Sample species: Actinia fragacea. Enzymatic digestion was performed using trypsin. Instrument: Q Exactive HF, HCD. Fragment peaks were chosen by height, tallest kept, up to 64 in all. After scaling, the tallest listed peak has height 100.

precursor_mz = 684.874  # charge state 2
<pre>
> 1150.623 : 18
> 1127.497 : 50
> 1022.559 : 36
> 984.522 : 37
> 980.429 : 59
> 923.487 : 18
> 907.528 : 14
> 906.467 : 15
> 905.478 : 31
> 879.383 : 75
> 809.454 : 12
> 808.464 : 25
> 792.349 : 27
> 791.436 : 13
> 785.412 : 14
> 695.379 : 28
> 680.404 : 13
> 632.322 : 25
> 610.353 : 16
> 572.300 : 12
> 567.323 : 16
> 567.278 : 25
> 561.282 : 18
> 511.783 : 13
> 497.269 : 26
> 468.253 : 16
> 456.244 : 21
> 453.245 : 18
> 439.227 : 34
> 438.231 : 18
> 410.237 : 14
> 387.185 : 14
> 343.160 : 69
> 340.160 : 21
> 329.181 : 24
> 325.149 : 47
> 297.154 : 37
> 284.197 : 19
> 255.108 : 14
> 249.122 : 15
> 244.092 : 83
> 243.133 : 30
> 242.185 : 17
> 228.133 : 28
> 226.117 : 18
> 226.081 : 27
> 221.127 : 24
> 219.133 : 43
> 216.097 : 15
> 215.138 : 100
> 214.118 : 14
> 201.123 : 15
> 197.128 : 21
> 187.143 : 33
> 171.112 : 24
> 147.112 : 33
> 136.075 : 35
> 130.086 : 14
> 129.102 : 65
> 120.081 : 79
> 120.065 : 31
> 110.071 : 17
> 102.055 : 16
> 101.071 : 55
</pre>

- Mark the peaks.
  120.07 → y1 +T
219.13 → y2 +V
785.41 → y7
244.09 → b2 +EN
343.16 → b3 +V
456.24 → b4 +L
809.45 → b7 +KPQ
923.49 → b8 +N
1022.56 → b9 +V
511.78 → b9++
1150.62 → b10 +Q
201.12 → y2-H2O
329.18 → y3-H2O
226.08 → b2-H2O
325.15 → b3-H2O
438.23 → b4-H2O
791.44 → b7-H2O
905.48 → b8-H2O
906.47 → b8-NH3
453.25 → b8-H2O++
102.06 → a1
216.10 → a2
340.16 → PQN internal
439.23 → PQNV internal
468.25 → KPQN internal
101.07 → imm Q

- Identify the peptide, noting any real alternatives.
  ENVLKPQNVQVT
Match confidence: confident, 99%

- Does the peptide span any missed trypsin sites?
  No site was missed.

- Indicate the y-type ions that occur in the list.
  y1, y2 and y7.

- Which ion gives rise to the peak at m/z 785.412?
  The signal at m/z 785.412 corresponds to y7, namely the last 7 residues (PQNVQVT), charge 1+.

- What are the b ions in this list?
  b2, b3, b4, b7, b8, b9 and b10.